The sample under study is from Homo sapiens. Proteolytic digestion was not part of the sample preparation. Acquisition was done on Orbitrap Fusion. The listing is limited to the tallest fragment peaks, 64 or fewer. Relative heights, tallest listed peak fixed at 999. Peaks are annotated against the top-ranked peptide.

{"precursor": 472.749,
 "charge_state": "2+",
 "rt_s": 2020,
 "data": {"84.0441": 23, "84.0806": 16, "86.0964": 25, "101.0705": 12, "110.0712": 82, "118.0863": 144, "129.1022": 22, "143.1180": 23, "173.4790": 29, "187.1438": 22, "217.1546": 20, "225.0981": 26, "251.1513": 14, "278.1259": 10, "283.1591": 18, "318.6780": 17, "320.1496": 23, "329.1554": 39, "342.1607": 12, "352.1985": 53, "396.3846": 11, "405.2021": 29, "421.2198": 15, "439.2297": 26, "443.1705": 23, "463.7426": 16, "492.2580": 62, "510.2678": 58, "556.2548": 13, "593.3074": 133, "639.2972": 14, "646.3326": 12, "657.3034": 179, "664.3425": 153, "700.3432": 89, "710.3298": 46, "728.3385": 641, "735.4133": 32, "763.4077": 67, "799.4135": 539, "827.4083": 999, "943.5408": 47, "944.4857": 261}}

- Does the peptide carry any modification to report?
  Yes. Mods: oxidation on M6.

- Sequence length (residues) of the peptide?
  Its length is 9 residues.

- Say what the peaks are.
  827.4083 -> b8; 728.3385 -> b7; 799.4135 -> a8; 944.4857 -> parent; 657.3034 -> b6; 664.3425 -> b7-64; 118.0863 -> y1; 593.3074 -> b6-64; 700.3432 -> a7; 110.0712 -> imm(H); 763.4077 -> b8-64; 492.2580 -> b5-18; 510.2678 -> b5; 352.1985 -> b3; 710.3298 -> b7-18; 329.1554 -> b6^2; 405.2021 -> b8-18^2; 225.0981 -> internal HS; 439.2297 -> b4; 86.0964 -> imm(L/I); 320.1496 -> b6-18^2; 443.1705 -> internal HSAM[+15.9949]; 187.1438 -> a2; 217.1546 -> y2; 463.7426 -> parent-18^2; 421.2198 -> b4-18; 251.1513 -> internal LH; 639.2972 -> b6-18

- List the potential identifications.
  TLHSAM[+15.9949]AVV, confident, 99%

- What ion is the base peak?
  You are looking at b8 at m/z 827.4083, which corresponds to the first 8 residues (TLHSAMAV), charge 1+.